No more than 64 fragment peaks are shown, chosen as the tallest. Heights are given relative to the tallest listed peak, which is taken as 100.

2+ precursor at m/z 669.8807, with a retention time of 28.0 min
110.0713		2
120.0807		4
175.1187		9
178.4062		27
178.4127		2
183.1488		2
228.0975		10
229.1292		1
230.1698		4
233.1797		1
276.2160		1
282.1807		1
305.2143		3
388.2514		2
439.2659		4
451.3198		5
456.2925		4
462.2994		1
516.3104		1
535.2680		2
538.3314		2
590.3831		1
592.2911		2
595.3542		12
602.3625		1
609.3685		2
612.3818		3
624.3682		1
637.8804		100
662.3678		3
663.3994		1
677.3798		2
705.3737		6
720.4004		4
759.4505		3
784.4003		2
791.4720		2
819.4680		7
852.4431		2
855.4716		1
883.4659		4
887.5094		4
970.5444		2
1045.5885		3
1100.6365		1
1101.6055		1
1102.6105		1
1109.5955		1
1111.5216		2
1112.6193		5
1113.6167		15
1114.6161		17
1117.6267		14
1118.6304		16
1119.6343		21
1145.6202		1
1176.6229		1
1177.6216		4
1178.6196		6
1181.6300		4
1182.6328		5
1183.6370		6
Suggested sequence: [TMTpro]-M[Oxidation]QFGVPLAR
How sure: 0.90
PTMs: a TMTpro tag on the N-terminus and oxidation on M1 | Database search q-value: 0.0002 | Species: Homo sapiens
Fragment matches: 175.1187 y(1), 456.2925 y(4), 612.3818 y(6), 759.4505 y(7), 887.5094 y(8), 784.4003 b(4), 883.4659 b(5), 229.1292 y(2)-NH3, 439.2659 y(4)-NH3, 538.3314 y(5)-NH3, 595.3542 y(6)-NH3, 516.3104 b(2)-CH4SO, 720.4004 b(4)-CH4SO, 819.4680 b(5)-CH4SO, 1100.6365 b(8)-CH4SO, 855.4716 a(5), 637.8804 parent-CH4SO^2, 120.0807 imm(F), 305.2143 intact tag

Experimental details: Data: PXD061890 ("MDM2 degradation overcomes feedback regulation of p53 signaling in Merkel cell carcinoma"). The sample comes from Homo sapiens. Enzyme: trypsin. Mass spectrometer: Orbitrap Fusion Lumos. Fragmentation method: HCD.